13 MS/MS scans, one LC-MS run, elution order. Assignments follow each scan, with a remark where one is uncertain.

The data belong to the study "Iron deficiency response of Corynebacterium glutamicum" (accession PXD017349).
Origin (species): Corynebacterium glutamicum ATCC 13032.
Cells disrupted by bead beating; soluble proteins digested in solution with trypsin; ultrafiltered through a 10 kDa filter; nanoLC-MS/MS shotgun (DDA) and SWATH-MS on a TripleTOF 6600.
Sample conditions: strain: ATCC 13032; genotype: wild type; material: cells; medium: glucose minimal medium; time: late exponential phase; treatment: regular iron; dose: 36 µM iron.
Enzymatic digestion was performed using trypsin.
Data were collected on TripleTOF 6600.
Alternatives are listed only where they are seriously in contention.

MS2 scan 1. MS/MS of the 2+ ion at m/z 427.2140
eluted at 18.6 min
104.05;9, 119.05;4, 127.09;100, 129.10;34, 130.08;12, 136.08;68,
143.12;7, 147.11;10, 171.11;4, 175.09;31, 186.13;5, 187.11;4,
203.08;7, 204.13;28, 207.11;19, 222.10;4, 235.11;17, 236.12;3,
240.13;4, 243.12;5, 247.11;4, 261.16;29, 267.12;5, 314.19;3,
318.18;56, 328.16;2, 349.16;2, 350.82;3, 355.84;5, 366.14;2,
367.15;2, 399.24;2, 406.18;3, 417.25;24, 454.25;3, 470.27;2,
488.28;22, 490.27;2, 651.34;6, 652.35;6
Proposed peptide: AMYAVGGGK [99%]
Protein: Chaperonin GroEL 2 (groEL2, Q8NM64)
Measured neutral mass: 852.413 Da
Assignments:
147.11 y1 +K
204.13 y2 +G
261.16 y3 +G
318.18 y4 +G
417.25 y5 +V
488.28 y6 +A
651.34 y7 +Y
203.08 b2 +AM
366.14 b3 +Y
129.10 y1-H2O
175.09 a2
143.12 internal AV-CO
171.11 internal AV
207.11 internal YA-CO
235.11 internal YA
104.05 M immonium
136.08 Y immonium

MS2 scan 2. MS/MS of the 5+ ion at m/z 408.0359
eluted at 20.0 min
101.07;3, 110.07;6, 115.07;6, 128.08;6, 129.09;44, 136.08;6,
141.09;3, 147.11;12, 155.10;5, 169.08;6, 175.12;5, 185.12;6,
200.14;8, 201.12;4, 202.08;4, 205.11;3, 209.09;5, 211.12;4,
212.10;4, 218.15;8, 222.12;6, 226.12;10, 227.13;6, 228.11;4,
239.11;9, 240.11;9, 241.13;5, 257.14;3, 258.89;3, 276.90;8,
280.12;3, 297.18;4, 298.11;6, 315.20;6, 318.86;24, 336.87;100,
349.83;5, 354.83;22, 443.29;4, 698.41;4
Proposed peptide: QQPQKKDEILLSNAKPAK [60%] / anything else [40%]
Measured neutral mass: 2035.143 Da
Assignments:
147.11 y1 +K
218.15 y2 +A
315.20 y3 +P
200.14 y2-H2O
201.12 y2-NH3
239.11 b2-H2O
101.07 a1

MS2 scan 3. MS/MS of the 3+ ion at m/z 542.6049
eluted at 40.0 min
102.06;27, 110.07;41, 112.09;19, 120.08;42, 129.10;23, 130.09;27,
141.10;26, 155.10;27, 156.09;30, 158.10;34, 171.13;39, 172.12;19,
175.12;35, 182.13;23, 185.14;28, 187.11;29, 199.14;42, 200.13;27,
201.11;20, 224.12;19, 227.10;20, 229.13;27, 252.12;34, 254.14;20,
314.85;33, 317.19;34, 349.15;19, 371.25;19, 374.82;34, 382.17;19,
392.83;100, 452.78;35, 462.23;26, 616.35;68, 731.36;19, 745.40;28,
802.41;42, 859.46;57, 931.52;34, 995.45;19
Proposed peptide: QVHNFGTPEALDAAR [60%] / anything else [40%]
Measured neutral mass: 1624.793 Da
Assignments:
317.19 y3 +AAR
229.13 y2-NH3
110.07 H immonium
120.08 F immonium

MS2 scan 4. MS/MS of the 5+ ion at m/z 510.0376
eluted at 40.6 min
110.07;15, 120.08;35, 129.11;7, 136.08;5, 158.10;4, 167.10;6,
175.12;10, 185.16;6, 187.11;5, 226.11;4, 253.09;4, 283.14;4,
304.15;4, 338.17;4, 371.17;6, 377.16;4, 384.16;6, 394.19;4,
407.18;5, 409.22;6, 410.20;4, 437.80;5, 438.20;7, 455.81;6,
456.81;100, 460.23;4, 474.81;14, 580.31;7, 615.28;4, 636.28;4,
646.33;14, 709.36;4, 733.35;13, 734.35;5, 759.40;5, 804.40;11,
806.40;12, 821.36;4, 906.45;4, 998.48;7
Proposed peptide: GKDHPGGGDQIFFQGHASPGM(ox)YAR [60%] / anything else [40%]
Measured neutral mass: 2545.152 Da
Assignments:
175.12 y1 +R
409.22 y3 +YA
438.20 b4
821.36 b9
158.10 y1-NH3
646.33 y6-CH4SO
804.40 y8-CH4SO
998.48 y10-CH4SO
283.14 b3-H2O
734.35 b14-NH3²⁺
110.07 H immonium
120.08 F immonium

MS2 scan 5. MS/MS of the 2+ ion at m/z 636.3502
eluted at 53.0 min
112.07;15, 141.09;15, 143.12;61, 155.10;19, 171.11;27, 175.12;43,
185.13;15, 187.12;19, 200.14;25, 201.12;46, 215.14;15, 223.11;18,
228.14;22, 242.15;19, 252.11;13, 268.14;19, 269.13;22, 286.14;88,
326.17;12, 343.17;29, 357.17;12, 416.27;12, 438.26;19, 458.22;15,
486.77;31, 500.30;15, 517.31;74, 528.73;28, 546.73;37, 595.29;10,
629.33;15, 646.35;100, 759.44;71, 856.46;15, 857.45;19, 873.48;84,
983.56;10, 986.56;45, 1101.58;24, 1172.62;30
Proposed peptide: VADINLETIQR [99%]
Protein: Hypothetical membrane protein (Cgl0187, Q8NTW5)
Measured neutral mass: 1270.686 Da
Assignments:
175.12 y1 +R
517.31 y4 +TIQ
646.35 y5 +E
759.44 y6 +L
873.48 y7 +N
986.56 y8 +I
1101.58 y9 +D
1172.62 y10 +A
171.11 b2 +VA
286.14 b3 +D
629.33 y5-NH3
856.46 y7-NH3
143.12 a2
215.14 internal TI
242.15 internal IQ
357.17 internal NLE

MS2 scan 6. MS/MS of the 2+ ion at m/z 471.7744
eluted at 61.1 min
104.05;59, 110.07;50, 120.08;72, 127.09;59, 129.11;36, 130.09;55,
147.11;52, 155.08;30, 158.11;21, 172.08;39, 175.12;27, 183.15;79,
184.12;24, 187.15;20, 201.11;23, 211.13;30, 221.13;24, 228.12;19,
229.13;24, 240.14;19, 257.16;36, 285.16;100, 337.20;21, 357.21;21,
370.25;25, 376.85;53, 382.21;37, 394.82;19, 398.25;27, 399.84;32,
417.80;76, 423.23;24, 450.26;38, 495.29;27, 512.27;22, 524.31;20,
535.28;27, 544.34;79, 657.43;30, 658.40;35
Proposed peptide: MGPIGNILK [90%]
Protein: Signal recognition particle protein (ffh, Q8NNW9)
Measured neutral mass: 941.534 Da
Assignments:
147.11 y1 +K
544.34 y5
657.43 y6 +I
104.05 M immonium

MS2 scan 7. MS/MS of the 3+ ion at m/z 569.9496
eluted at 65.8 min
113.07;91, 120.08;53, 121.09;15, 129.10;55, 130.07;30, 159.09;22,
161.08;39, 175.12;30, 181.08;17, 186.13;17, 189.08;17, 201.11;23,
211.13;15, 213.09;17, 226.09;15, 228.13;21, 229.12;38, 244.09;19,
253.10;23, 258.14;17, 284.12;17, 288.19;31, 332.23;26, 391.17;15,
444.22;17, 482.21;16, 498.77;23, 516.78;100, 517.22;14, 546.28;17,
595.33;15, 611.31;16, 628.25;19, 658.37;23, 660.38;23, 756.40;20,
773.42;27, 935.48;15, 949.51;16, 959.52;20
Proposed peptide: GMENIDLNNLDFGKK [60%] / anything else [40%]
Measured neutral mass: 1706.827 Da
Assignments:
332.23 y3 +GKK
935.48 y8
129.10 y1-H2O
161.08 a2
120.08 F immonium

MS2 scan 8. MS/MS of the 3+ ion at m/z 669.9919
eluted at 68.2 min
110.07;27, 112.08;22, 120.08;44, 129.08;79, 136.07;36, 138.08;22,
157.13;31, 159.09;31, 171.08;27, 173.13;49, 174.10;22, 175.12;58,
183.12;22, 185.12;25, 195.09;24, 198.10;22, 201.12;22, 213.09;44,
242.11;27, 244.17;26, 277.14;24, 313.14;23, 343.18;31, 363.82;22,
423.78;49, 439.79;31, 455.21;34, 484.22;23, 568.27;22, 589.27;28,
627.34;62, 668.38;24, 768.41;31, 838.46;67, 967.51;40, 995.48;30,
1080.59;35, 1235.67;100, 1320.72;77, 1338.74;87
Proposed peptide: GASIEEEPDLEAAAEALHR [60%] / anything else [40%]
Measured neutral mass: 2006.954 Da
Assignments:
175.12 y1 +R
838.46 y8
967.51 y9 +E
1080.59 y10 +L
110.07 H immonium

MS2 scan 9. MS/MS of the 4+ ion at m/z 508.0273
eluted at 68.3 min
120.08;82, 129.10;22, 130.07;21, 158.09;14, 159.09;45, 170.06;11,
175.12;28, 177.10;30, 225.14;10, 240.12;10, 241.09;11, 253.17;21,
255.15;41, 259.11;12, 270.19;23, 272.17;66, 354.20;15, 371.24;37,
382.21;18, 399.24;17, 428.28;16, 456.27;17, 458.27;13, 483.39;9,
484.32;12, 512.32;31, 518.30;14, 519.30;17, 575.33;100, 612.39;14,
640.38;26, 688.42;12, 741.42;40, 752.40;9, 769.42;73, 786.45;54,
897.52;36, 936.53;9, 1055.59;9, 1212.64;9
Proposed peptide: LRELQEKWEEIGFVPR [99%]
Protein: DNA repair ATPase (cgR_1776, A0AB72VBL6)
Measured neutral mass: 2028.080 Da
Assignments:
175.12 y1 +R
272.17 y2 +P
371.24 y3 +V
518.30 y4 +F
575.33 y5 +G
688.42 y6 +I
270.19 b2 +LR
399.24 b3 +E
512.32 b4 +L
640.38 b5 +Q
769.42 b6 +E
897.52 b7 +K
1212.64 b9 +WE
158.09 y1-NH3
255.15 y2-NH3
253.17 b2-NH3
382.21 b3-NH3
752.40 b6-NH3
484.32 a4
741.42 a6
120.08 F immonium
159.09 W immonium

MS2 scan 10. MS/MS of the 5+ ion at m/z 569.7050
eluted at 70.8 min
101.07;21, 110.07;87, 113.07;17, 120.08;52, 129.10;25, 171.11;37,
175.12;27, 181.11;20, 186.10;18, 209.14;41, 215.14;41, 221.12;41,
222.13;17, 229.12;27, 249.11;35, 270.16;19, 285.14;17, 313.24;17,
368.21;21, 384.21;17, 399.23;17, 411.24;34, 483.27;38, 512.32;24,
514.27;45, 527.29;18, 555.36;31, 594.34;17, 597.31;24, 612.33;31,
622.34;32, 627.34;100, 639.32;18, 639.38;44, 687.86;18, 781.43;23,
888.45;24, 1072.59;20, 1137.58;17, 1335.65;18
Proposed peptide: IERLDPTLTFFHVELQHEPNPRR [90%]
Protein: Ribosome hibernation promoting factor (hpf, Q8NSB7)
Measured neutral mass: 2843.489 Da
Assignments:
175.12 y1 +R
687.86 y11²⁺
399.23 b3 +IER
512.32 b4 +L
627.34 b5 +D
411.24 y3-NH3
622.34 y5-NH3
888.45 y7-NH3
215.14 a2
229.12 internal LD
101.07 Q immonium
110.07 H immonium
120.08 F immonium

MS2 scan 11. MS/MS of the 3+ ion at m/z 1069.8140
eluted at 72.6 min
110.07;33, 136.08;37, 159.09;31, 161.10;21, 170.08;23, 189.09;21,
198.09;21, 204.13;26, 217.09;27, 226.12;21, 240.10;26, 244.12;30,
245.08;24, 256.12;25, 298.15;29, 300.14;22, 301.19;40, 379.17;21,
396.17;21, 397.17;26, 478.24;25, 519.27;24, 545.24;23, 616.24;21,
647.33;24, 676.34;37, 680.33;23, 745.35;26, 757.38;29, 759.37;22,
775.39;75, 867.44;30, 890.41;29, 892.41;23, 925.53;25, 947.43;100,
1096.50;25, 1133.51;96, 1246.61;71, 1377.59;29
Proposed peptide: STSQPDGVHGLSEVSDDSYLWGDQQWTGR [90%]
Protein: Malto-oligosyltrehalose trehalohydrolase (Cgl2125, Q8NNR1)
Measured neutral mass: 3206.420 Da
Assignments:
519.27 y4
647.33 y5 +Q
775.39 y6 +Q
890.41 y7 +D
947.43 y8 +G
1133.51 y9 +W
1246.61 y10 +L
189.09 b2 +ST
757.38 y6-H2O
226.12 internal QP
136.08 Y immonium
159.09 W immonium

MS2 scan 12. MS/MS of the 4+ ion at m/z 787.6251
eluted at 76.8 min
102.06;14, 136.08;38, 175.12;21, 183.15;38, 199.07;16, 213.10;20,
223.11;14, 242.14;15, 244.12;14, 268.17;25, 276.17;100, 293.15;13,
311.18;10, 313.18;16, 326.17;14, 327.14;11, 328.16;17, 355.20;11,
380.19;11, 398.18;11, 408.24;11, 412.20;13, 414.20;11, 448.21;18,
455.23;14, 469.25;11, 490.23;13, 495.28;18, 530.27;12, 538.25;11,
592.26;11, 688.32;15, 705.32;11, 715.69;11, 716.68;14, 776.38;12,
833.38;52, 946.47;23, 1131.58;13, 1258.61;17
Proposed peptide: AGASENPDLETYSEQSPLGAAILGAQEGDTR [60%] / anything else [40%]
Measured neutral mass: 3146.471 Da
Assignments:
175.12 y1 +R
276.17 y2 +T
448.21 y4 +GD
705.32 y6 +QE
833.38 y8 +GA
946.47 y9 +L
268.17 internal PLG
326.17 internal PDL
136.08 Y immonium

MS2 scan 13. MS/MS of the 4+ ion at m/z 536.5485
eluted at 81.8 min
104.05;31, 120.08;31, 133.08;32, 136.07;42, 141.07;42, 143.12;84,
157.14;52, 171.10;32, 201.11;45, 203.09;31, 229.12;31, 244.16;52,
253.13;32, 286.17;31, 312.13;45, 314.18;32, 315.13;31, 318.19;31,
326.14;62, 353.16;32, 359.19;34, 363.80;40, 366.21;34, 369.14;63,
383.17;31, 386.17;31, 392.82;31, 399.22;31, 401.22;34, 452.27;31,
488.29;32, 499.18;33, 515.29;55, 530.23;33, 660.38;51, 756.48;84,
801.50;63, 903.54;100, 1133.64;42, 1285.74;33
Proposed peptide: VNEAAEILGLTEFLDRKPK [60%] / anything else [40%]
Measured neutral mass: 2142.165 Da
Assignments:
244.16 y2 +PK
756.48 y6
903.54 y7 +F
452.27 y7²⁺
1133.64 y9 +TE
1285.74 y11-H2O
326.14 b3-NH3
315.13 internal NEA
120.08 F immonium